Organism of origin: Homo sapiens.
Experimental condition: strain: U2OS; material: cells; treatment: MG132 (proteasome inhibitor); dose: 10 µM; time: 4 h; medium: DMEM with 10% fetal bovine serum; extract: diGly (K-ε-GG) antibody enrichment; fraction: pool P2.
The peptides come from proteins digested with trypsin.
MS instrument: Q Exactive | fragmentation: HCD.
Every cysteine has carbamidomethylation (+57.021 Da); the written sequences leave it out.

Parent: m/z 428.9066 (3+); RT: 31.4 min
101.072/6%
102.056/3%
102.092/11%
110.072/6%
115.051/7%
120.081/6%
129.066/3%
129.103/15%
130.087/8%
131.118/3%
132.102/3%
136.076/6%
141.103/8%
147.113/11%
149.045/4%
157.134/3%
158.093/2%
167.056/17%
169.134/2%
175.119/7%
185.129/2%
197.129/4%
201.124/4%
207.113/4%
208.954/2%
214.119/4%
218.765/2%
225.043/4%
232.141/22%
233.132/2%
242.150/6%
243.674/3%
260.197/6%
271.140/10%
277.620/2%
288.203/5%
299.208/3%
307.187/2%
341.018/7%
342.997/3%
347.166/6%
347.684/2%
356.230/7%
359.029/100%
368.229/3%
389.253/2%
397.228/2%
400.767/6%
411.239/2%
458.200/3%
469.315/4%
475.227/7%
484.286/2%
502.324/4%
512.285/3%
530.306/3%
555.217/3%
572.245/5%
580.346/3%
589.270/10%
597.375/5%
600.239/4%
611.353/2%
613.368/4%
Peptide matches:
* LK[+114.0429]LQVNQDGR (0.99)
Formula: C53H93N19O18
Calculated monoisotopic mass: 1283.6946 Da
Precursor mass error: +2.6 ppm
Explained intensity: 21%
Protein match: 1-phosphatidylinositol 4,5-bisphosphate phosphodiesterase beta-3 (PLCB3, Q01970)
Protein positions: 160-169
Observed mass: 1283.698 Da
Residues whose order the peaks leave open: L1-K2
What each peak is:
101.072/6% imm. Q
102.056/3% unknown
102.092/11% unknown
110.072/6% unknown
115.051/7% unknown
120.081/6% unknown
129.066/3% unknown
129.103/15% unknown
130.087/8% unknown
131.118/3% unknown
132.102/3% unknown
136.076/6% unknown
141.103/8% unknown
147.113/11% unknown
149.045/4% unknown
157.134/3% unknown
158.093/2% y(1)-NH3
167.056/17% unknown
169.134/2% unknown
175.119/7% y(1)
185.129/2% unknown
197.129/4% unknown
201.124/4% unknown
207.113/4% unknown
208.954/2% unknown
214.119/4% unknown
218.765/2% unknown
225.043/4% unknown
232.141/22% y(2)
233.132/2% unknown
242.150/6% unknown
243.674/3% unknown
260.197/6% unknown
271.140/10% unknown
277.620/2% unknown
288.203/5% unknown
299.208/3% unknown
307.187/2% unknown
341.018/7% unknown
342.997/3% unknown
347.166/6% y(3)
347.684/2% unknown
356.230/7% b(2)
359.029/100% unknown
368.229/3% unknown
389.253/2% unknown
397.228/2% unknown
400.767/6% unknown
411.239/2% unknown
458.200/3% y(4)-NH3
469.315/4% b(3)
475.227/7% y(4)
484.286/2% unknown
502.324/4% unknown
512.285/3% unknown
530.306/3% unknown
555.217/3% unknown
572.245/5% y(5)-NH3
580.346/3% b(4)-NH3
589.270/10% y(5)
597.375/5% b(4)
600.239/4% unknown
611.353/2% unknown
613.368/4% unknown